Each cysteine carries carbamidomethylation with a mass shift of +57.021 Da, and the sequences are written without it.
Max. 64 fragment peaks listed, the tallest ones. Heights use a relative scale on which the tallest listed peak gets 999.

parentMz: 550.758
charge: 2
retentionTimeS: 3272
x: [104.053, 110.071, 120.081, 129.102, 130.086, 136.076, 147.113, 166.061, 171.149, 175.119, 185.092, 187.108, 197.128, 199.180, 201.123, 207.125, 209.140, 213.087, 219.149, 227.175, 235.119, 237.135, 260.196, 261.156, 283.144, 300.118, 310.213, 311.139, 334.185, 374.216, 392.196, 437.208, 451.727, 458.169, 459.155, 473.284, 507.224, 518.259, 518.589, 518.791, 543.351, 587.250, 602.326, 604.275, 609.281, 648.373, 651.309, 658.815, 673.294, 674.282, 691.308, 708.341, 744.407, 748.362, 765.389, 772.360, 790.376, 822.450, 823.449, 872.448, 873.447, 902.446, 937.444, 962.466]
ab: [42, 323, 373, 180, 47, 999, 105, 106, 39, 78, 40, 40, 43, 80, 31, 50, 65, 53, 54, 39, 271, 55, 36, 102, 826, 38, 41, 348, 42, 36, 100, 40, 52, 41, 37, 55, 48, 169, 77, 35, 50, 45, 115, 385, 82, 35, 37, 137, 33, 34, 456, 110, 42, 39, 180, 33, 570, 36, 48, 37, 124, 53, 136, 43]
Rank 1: YFVSPDMNK
Confidence: 99%
Alternative assignments: n/a
Chemical formula: C50H73N11O15S | Monoisotopic mass: 1099.5008 Da | Intensity explained: 63% | Bonds covered: 8 of 8 | Order not fixed by the main ion series: none
Labelled peaks:
147.113 → y1+
261.156 → y2+
392.196 → y3+
507.224 → y4+
604.275 → y5+
691.308 → y6+
790.376 → y7+
937.444 → y8+
311.139 → b2+
129.102 → y1-H2O+
130.086 → y1-NH3+
587.250 → y5-NH3+
673.294 → y6-H2O+
674.282 → y6-NH3+
772.360 → y7-H2O+
283.144 → a2+
185.092 → internal SP
187.108 → internal VS
213.087 → internal PD
300.118 → internal SPD
458.169 → internal PDMN
104.053 → imm. M
120.081 → imm. F
136.076 → imm. Y

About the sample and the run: Proteins were digested with trypsin. The measurements used Orbitrap Exploris 480 as the mass spectrometer and HCD for fragmentation.